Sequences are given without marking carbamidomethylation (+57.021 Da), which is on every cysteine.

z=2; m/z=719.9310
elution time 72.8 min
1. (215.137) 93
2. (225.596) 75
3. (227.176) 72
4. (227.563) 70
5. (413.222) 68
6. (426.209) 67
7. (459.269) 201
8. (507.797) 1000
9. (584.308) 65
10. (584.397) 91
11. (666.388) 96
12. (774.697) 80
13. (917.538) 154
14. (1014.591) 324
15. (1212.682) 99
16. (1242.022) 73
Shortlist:
  ILPTPPATLK(+72.02)STK (confidence 0.30)
  ILPTPPATLKSTK(+72.02) (confidence 0.05)
What each peak is, assuming the first:
m/z 227.176: b2
m/z 459.269: y8++
m/z 507.797: y9++
m/z 917.538: y8
m/z 1014.591: y9
m/z 1212.682: y11

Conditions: The sample analysed here came from Homo sapiens. The study asks whether the sirtuins SIRT1 and SIRT3 remove lysine lactylation (Kla) and which proteins they target. Proteins from wild-type, SIRT1 knockout and SIRT3 knockout HepG2 cells were digested, and lactylated or acetylated peptides were enriched with pan-specific antibodies and quantified. Sample conditions: strain: HepG2; material: cells; health: hepatoblastoma; genotype: SIRT1 knockout; extract: lysine lactylation peptide enrichment (pan anti-Kla). The peptides result from digestion with trypsin. Fragmentation by HCD; spectra measured on Q Exactive HF.